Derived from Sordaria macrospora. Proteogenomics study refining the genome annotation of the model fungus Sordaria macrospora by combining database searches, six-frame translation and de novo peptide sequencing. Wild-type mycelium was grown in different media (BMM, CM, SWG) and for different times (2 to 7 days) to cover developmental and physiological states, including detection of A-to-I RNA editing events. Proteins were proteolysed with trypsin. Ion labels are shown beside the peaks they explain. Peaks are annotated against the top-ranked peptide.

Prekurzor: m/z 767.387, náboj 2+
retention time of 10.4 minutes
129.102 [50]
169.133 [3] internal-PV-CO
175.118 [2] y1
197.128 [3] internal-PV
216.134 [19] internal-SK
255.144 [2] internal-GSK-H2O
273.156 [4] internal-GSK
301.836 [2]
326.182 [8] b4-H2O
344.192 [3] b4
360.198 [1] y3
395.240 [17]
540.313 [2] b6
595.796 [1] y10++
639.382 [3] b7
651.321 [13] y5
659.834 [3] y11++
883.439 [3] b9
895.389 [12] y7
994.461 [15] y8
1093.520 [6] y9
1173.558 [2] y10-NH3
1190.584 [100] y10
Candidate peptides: {"AGSKPVVEDYQGQR": "firm"}
PTMs: none
Monoisotopic mass: 1532.7583 Da
Share of listed intensity explained: 75%
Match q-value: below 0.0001
Neutral mass: 1532.759 Da
Residues the ladder does not order: A1-S3, E8-D9, Y10-Q11, G12-Q13